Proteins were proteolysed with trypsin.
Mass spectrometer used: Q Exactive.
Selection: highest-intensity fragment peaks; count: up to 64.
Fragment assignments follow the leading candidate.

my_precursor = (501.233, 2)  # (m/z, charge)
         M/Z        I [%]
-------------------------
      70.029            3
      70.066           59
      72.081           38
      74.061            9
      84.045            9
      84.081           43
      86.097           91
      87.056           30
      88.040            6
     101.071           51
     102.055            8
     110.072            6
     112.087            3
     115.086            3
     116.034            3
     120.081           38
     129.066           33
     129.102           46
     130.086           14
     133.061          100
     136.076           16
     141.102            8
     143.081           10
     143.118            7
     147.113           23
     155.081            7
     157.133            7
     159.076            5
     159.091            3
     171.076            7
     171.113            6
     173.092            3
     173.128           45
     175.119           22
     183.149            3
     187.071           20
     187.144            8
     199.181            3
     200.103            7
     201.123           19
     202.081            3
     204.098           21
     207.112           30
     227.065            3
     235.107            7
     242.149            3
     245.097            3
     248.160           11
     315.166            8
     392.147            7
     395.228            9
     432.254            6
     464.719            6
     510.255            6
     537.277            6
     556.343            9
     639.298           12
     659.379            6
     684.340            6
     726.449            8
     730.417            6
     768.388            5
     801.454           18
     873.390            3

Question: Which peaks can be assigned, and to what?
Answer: 147.113 y1, 248.160 y2, 395.228 y3, 510.255 y4, 639.298 y5, 873.390 y7, 129.066 b2, 129.102 y1-H2O, 130.086 y1-NH3, 101.071 a2, 74.061 T immonium, 84.045 E-H2O immonium, 84.081 K-NH3 immonium, 88.040 D immonium, 102.055 E immonium, 120.081 F immonium

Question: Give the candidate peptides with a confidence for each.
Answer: GASFEDFTK
Match confidence: secure, 99%